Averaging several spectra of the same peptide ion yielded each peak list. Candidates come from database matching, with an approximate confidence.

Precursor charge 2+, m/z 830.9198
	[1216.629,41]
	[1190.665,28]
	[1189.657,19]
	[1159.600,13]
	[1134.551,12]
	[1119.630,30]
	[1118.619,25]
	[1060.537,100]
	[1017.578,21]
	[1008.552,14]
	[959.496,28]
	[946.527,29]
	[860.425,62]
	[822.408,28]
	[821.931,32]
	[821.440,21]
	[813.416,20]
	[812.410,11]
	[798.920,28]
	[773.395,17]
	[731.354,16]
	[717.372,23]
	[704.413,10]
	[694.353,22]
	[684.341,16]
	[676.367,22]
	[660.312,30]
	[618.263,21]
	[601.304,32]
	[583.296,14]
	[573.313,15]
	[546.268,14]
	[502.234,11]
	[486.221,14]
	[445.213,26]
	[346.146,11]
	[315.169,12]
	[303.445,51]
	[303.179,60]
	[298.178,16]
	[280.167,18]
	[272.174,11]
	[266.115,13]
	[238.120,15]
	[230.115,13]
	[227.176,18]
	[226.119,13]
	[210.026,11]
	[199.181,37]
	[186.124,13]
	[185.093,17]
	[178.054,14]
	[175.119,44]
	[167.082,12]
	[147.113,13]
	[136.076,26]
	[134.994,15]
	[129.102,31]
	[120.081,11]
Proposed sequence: PSLM(ox)GVTVSINGADQR
Confidence in the match: 99%
Modifications: oxidation on M4
Chemical formula: C68H117N21O25S
Calculated mass: 1659.8250 Da
Share of listed intensity explained: 48%
Bonds covered: 12 of 15
Protein: Uncharacterized lipoprotein YajG (yajG, P0ADA5)
Location: 38-53
Species: Escherichia coli
Assigned peaks:
	[1216.629,41] "y12"
	[1190.665,28] "none"
	[1189.657,19] "none"
	[1159.600,13] "y11"
	[1134.551,12] "none"
	[1119.630,30] "none"
	[1118.619,25] "none"
	[1060.537,100] "y10"
	[1017.578,21] "none"
	[1008.552,14] "none"
	[959.496,28] "y9"
	[946.527,29] "none"
	[860.425,62] "y8"
	[822.408,28] "prec-NH3 2+"
	[821.931,32] "none"
	[821.440,21] "none"
	[813.416,20] "none"
	[812.410,11] "none"
	[798.920,28] "prec-CH4SO 2+"
	[773.395,17] "y7"
	[731.354,16] "none"
	[717.372,23] "none"
	[704.413,10] "none"
	[694.353,22] "none"
	[684.341,16] "b7-H2O"
	[676.367,22] "none"
	[660.312,30] "y6"
	[618.263,21] "none"
	[601.304,32] "b6"
	[583.296,14] "b6-H2O"
	[573.313,15] "a6"
	[546.268,14] "y5"
	[502.234,11] "b5"
	[486.221,14] "none"
	[445.213,26] "b4"
	[346.146,11] "none"
	[315.169,12] "int SIN"
	[303.445,51] "none"
	[303.179,60] "y2"
	[298.178,16] "b3"
	[280.167,18] "b3-H2O"
	[272.174,11] "none"
	[266.115,13] "none"
	[238.120,15] "none"
	[230.115,13] "none"
	[227.176,18] "none"
	[226.119,13] "none"
	[210.026,11] "none"
	[199.181,37] "none"
	[186.124,13] "none"
	[185.093,17] "b2"
	[178.054,14] "none"
	[175.119,44] "y1"
	[167.082,12] "b2-H2O"
	[147.113,13] "none"
	[136.076,26] "none"
	[134.994,15] "none"
	[129.102,31] "none"
	[120.081,11] "none"

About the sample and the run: The sample was taken from Escherichia coli. Fragmented using HCD.